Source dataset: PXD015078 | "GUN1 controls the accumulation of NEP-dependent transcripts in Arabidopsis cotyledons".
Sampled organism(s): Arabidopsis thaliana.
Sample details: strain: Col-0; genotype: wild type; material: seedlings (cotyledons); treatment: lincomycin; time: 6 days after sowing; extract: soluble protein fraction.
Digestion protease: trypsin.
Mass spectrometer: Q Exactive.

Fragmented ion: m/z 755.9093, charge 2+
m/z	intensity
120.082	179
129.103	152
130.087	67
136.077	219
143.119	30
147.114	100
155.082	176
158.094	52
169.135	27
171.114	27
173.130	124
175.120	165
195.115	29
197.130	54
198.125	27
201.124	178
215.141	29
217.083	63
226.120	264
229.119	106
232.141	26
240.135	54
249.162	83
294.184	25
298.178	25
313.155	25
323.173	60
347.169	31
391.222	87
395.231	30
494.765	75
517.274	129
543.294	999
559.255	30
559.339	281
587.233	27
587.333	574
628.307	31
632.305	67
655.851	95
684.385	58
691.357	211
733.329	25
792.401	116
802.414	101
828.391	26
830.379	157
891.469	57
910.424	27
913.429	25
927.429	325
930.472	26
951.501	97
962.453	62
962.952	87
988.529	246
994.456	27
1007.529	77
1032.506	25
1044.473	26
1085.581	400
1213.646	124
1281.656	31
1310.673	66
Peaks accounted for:
| m/z | ion |
|---|---|
| 175.120 | y(1)+ |
| 232.141 | y(2)+ |
| 691.357 | y(7)+ |
| 792.401 | y(8)+ |
| 891.469 | y(9)+ |
| 494.765 | y(10)++ |
| 1085.581 | y(11)+ |
| 543.294 | y(11)++ |
| 1213.646 | y(13)+ |
| 1310.673 | y(14)+ |
| 655.851 | y(14)++ |
| 201.124 | b(2)+ |
| 298.178 | b(3)+ |
| 158.094 | y(1)-NH3+ |
| 173.130 | a(2)+ |
| 155.082 | internal-PG |
| 169.135 | internal-PV-CO |
| 195.115 | internal-PP |
| 197.130 | internal-PV |
| 226.120 | internal-PGA |
| 294.184 | internal-PPV |
| 323.173 | internal-PGAP |
| 395.231 | internal-PPVT |
| 120.082 | imm. F |
Interpretation: SIPGAPPVTPAGSFGR
Est. probability: 0.99
Chemical formula: C68H107N19O20
Intensity explained: 49%
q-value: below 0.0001
Measured neutral mass: 1509.804 Da
Residues the ladder does not order: S1-I2, G4-A5, P10-F14